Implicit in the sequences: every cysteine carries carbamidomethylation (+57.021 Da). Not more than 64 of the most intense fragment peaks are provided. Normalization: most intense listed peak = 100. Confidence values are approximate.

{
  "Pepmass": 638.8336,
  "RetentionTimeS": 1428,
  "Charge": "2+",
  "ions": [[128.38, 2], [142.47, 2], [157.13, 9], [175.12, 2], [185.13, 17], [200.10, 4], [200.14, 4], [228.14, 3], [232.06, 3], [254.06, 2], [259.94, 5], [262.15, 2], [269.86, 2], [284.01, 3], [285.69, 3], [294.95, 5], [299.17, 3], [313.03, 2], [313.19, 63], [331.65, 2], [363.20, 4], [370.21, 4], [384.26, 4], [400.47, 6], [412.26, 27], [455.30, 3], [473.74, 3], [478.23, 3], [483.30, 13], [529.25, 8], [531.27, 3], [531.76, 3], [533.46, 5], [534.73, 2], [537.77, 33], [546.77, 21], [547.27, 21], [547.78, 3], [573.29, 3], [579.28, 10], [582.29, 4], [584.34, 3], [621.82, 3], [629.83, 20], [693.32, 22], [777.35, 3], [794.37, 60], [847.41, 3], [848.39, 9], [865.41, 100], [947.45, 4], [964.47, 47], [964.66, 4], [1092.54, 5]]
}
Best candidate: LAQVATNTDTSR (confidence 0.99)
Modified residues: none
Calculated monoisotopic mass: 1275.6419 Da
Precursor mass error: +8.4 ppm
Cleavages seen: 11 of 11
Protein match: AP-1 complex subunit gamma-like 2 (AP1G2, O75843)
Residues: 272-283
Species: Homo sapiens
Stretches of unproven order: none
Assigned peaks: 157.13 -> a2 | 175.12 -> y1 | 185.13 -> b2 | 200.10 -> int AQ | 200.14 -> int QV-CO | 228.14 -> int QV | 262.15 -> y2 | 299.17 -> int AQV | 313.19 -> b3 | 363.20 -> y3 | 370.21 -> int AQVA | 384.26 -> a4 | 412.26 -> b4 | 455.30 -> a5 | 473.74 -> y9-H2O++ | 478.23 -> y4 | 483.30 -> b5 | 537.77 -> y10-H2O++ | 546.77 -> y10++ | 547.27 -> y10++ isotope | 579.28 -> y5 | 582.29 -> y11++ | 584.34 -> b6 | 629.83 -> precursor-H2O++ | 693.32 -> y6 | 777.35 -> y7-NH3 | 794.37 -> y7 | 865.41 -> y8 | 947.45 -> y9-NH3 | 964.47 -> y9 | 1092.54 -> y10

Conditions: The sample is from Homo sapiens. Method used for fragmentation: HCD.